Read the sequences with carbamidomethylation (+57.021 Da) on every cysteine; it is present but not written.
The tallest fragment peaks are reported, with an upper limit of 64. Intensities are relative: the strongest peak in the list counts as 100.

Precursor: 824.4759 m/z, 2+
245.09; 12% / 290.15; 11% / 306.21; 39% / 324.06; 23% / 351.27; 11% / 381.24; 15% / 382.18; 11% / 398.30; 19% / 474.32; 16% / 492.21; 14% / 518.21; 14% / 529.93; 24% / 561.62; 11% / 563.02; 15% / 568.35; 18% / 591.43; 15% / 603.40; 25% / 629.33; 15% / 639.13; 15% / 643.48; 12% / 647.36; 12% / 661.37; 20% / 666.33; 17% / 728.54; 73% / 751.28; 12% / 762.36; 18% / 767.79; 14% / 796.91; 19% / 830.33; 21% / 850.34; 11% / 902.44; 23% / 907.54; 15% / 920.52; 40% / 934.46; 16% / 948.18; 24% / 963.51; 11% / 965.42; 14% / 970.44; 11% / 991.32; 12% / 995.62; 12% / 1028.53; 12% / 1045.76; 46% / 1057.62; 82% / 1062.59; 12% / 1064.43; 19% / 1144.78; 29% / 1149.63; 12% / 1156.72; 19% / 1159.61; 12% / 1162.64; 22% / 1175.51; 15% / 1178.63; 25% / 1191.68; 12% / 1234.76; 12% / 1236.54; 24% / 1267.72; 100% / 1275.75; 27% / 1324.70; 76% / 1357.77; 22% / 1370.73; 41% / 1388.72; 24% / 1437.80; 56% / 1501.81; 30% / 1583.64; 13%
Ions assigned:
m/z 474.32: y4
m/z 603.40: y5 +E
m/z 920.52: y8 +STE
m/z 1057.62: y9 +H
m/z 1267.72: y11 +PL
m/z 1324.70: y12 +G
m/z 1437.80: y13 +I
m/z 381.24: b4
m/z 591.43: b6 +PL
m/z 728.54: b7 +H
m/z 1045.76: b10 +STE
m/z 1275.75: b12 +ET
m/z 1388.72: b13 +L
m/z 1501.81: b14 +L
m/z 306.21: b3-18
m/z 1156.72: b11-18
m/z 1370.73: b13-18
Rank 1: LPIGPLHSTEETLLK - 0.99
Chemical formula: C75H126N18O23; Share of listed intensity explained: 49%; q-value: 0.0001; Measured neutral mass: 1646.937 Da; Order not shown by the fragments: L1-P2, P5-L6, S8-E10

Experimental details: The sample material stems from Leishmania donovani. Recorded for this sample: strain: HU3; material: promastigote cells; time: mid-logarithmic growth phase; medium: RPMI with 10% fetal bovine serum and hemin. The protease here was trypsin. What were the spectra measured on? LTQ Orbitrap Velos. Low-resolution MS/MS; allow 0.5 m/z on fragment masses.